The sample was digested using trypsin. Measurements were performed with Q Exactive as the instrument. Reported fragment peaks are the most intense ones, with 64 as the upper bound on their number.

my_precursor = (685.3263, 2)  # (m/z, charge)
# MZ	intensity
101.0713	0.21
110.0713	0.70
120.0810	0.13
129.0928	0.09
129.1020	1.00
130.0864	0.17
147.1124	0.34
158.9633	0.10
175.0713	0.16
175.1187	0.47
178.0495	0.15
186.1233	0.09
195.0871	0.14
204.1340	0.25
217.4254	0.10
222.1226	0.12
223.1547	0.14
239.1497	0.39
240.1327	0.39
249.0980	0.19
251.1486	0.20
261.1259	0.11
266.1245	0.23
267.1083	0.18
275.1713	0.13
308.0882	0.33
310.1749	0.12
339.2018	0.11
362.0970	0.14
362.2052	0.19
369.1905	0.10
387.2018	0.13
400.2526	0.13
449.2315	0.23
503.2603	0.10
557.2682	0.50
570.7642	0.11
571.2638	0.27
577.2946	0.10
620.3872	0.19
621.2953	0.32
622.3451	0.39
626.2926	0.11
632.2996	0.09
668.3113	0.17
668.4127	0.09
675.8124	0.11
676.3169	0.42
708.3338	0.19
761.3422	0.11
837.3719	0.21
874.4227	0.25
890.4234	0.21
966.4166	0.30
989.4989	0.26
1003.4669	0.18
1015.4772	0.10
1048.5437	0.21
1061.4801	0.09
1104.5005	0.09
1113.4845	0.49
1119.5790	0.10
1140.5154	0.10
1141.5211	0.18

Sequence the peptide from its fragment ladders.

For precursor m/z 685.3263 and charge 2+: neutral mass 1368.638 Da.

y series (read from the C-terminus; start 19.018, water plus a proton):
y1 147.1124: +128.0946 = K
y2 204.1340: +57.0216 = G
y3 275.1713: +71.0373 = A
y4 362.2052: +87.0339 = S
y5 449.2315: +87.0263 = S
y6 577.2946: +128.0631 = Q
y7 708.3338: +131.0392 = M
y8 837.3719: +129.0381 = E
y9 966.4166: +129.0447 = E
y10 1113.4845: +147.0679 = F
Mass difference, last y ion to MH+: 256.16 = a gap (could be K + Q, in either order)

Sequence with mass gaps: <256.16>FEEMQSSAGK.

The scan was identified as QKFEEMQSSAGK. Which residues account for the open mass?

- QK: calculated 256.154, observed 256.16
The peptide's calculated mass is 1368.634 Da.

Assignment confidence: confident
Marked peaks: 101.0713 is a1, 120.0810 is immonium F, 129.1020 is y1-18, 130.0864 is y1-17, 147.1124 is y1, 186.1233 is y2-18, 204.1340 is y2, 239.1497 is b2-18, 240.1327 is b2-17, 275.1713 is y3, 362.2052 is y4, 387.2018 is b3-17, 449.2315 is y5, 577.2946 is y6, 621.2953 is y11(2+), 676.3169 is precursor-18(2+), 708.3338 is y7, 837.3719 is y8, 966.4166 is y9, 1113.4845 is y10